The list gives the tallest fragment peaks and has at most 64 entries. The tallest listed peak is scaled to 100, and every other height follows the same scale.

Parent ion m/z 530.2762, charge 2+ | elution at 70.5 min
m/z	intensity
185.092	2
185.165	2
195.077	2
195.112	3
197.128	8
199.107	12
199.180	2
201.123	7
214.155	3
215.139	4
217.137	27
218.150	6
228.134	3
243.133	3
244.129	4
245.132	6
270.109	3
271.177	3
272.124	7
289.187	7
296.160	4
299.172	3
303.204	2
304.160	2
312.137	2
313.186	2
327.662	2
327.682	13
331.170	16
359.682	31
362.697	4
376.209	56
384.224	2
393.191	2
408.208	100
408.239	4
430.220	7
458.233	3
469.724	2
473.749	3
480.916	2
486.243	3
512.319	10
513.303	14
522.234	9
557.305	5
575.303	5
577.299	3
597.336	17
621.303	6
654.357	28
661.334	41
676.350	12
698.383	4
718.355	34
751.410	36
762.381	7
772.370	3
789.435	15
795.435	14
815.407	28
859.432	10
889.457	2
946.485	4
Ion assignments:
b2: 201.12
y2-NH3: 271.18
y5-CH4SO++: 299.17
y5++: 331.17
y7++: 430.22
y5-CH4SO: 597.34
y5: 661.33
y6-CH4SO: 698.38
y6: 762.38
y7-CH4SO: 795.44
y7: 859.43
Rank 1: LSPTPEM(ox)IR [0.90]
Mods: oxidation on M7
Monoisotopic mass: 1058.5430 Da
Intensity explained: 19%
Bonds covered: 3 of 8
Species: Chlorobaculum tepidum
Looks chimeric with: IMPPVEAM(ox)R, 2+, precursor 530.27. Ions: b2 245.13, y3 393.19, y4 522.23, y5 621.30, y6 718.36, y7 815.41

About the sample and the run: Biological source: Chlorobaculum tepidum TLS. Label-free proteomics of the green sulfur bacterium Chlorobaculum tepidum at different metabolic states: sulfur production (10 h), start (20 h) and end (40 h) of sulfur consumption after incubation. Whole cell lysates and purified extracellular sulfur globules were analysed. The sample: material: whole cell lysate; time: 20 hours post incubation. Proteolysis was carried out with trypsin. Fragmentation = HCD.